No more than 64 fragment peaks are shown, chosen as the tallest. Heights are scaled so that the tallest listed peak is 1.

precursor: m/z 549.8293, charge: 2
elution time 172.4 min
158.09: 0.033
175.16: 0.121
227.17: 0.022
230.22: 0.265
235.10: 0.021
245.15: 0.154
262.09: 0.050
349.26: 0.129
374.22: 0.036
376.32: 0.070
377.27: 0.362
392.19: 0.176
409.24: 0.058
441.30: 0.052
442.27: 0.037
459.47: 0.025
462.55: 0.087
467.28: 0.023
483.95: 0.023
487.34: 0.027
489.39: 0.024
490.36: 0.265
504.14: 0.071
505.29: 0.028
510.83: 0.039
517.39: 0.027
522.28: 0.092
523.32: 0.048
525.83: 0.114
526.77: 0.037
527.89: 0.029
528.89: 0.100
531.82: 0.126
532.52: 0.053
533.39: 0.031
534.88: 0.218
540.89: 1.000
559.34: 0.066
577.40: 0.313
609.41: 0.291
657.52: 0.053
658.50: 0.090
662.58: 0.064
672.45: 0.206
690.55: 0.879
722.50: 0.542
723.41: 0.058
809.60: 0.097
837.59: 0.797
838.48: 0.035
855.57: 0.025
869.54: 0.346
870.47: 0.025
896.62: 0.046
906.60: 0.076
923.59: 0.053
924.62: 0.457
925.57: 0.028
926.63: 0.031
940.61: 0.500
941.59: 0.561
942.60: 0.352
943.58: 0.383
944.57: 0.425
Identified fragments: y(1) +R (175.16), y(3) +FS (409.24), y(4) +I (522.28), y(5) +S (609.41), y(6) +I (722.50), b(1) +[+229.1629]-F (377.27), b(2) +I (490.36), b(3) +S (577.40), b(4) +I (690.55), b(5) +F (837.59), b(6) +S (924.62), y(1)-17 (158.09), y(2)-17 (245.15), y(3)-17 (392.19), b(3)-18 (559.34), b(4)-18 (672.45), b(6)-18 (906.60), a(1) (349.26), a(5) (809.60), a(6) (896.62), prec-18^2 (540.89), y(6) iso1 (723.41), b(5) iso1 (838.48), b(6) iso1 (925.57)
Hits:
* [+229.1629]-FISIFSR (0.70)
Measured neutral mass: 1097.644 Da

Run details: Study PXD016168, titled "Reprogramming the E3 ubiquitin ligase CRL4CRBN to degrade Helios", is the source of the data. Sample organism: Homo sapiens. Recorded for this sample: run type: fraction series; strain: Jurkat; material: cells; health: T-cell acute lymphoblastic leukemia cell line; time: 4 hours; tmt channels: vehicle (DMSO) x3, ALV1 1 µM, ALV2 1 µM; fraction: 22. The digesting enzyme was trypsin. Tandem mass spectra were obtained on Orbitrap Fusion Lumos by means of CID fragmentation. Fragment tolerance: 0.5 m/z.